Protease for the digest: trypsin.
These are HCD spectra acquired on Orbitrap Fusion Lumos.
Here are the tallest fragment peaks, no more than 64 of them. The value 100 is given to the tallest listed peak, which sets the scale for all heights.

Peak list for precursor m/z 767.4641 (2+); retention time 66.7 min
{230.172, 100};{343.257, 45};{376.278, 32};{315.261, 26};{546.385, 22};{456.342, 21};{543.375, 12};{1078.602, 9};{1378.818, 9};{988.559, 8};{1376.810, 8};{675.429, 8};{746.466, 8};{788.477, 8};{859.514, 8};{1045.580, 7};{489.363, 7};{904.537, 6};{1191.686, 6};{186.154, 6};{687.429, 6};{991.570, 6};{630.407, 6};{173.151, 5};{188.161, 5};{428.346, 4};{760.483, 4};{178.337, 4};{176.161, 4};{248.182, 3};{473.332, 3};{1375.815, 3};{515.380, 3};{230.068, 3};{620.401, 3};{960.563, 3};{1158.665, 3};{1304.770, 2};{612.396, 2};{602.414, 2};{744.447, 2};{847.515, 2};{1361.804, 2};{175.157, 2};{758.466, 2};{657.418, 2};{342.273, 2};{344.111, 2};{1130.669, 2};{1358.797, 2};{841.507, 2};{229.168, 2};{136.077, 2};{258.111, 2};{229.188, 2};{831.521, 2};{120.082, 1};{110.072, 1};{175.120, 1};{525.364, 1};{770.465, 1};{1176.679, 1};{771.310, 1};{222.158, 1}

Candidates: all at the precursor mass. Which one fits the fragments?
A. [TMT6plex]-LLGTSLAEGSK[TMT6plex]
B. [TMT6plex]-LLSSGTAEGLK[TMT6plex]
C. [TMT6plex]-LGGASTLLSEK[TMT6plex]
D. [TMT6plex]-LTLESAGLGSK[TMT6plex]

Option B. The number of matched b and y ions is 6 for A, 20 for B, 4 for C and 4 for D.

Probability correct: 0.99
Interpreted peaks: 376.278 y1, 489.363 y2, 546.385 y3, 675.429 y4, 746.466 y5, 847.515 y6, 904.537 y7, 991.570 y8, 1078.602 y9, 1191.686 y10, 343.257 b1, 456.342 b2, 543.375 b3, 630.407 b4, 687.429 b5, 788.477 b6, 859.514 b7, 988.559 b8, 1045.580 b9, 1158.665 b10, 657.418 y4-H2O, 525.364 b3-H2O, 612.396 b4-H2O, 770.465 b6-H2O, 841.507 b7-H2O, 315.261 a1, 428.346 a2, 515.380 a3, 602.414 a4, 760.483 a6, 831.521 a7, 960.563 a8, 1130.669 a10, 758.466 parent-H2O++, 258.111 int AEG, 230.172 cleaved tag